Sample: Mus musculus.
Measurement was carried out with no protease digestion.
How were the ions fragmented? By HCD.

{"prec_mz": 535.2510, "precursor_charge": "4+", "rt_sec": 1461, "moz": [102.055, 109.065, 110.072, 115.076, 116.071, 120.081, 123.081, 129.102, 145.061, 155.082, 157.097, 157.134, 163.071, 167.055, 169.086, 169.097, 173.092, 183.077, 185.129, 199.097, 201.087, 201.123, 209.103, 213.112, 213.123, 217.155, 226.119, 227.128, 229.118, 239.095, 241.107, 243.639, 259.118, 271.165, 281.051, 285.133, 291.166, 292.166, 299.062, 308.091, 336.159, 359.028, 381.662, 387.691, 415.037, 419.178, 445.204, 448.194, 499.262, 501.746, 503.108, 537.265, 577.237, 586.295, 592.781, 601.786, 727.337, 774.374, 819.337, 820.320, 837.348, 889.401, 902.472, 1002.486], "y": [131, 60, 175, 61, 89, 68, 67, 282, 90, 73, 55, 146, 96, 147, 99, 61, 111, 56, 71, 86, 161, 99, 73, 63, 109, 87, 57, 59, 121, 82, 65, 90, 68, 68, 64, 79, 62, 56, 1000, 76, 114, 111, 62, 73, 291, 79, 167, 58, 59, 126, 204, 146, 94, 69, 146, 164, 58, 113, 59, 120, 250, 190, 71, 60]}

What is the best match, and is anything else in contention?
QQHAEADGVEALDSTSHAKSG [secure, 99%]

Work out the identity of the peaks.
ion	m/z
imm. E	102.055
imm. H	110.072
y2-H2O	145.061
y2	163.071
y4-NH3 2+	173.092
y3	291.166
b7-H2O 2+	381.662
y8 2+	387.691
b8 2+	419.178
y9 2+	445.204
b4-NH3	448.194
y5	499.262
y10 2+	501.746
y11 2+	537.265
b5-NH3	577.237
y6	586.295
y12-H2O 2+	592.781
y12 2+	601.786
y8	774.374
b8-H2O	819.337
b8-NH3	820.320
b8	837.348
y9	889.401
y10	1002.486

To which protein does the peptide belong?
Sortilin (Sort1, Q6PHU5), residues 794 to 814.

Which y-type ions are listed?
y2, y3, y5, y6, y8, y9, y10, y11 and y12.

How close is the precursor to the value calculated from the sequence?
Calculated m/z 535.2491 implies an error of +3.6 ppm.

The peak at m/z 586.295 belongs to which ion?
m/z 586.295 is identified as y6, representing the last 6 residues (SHAKSG), charge 1+.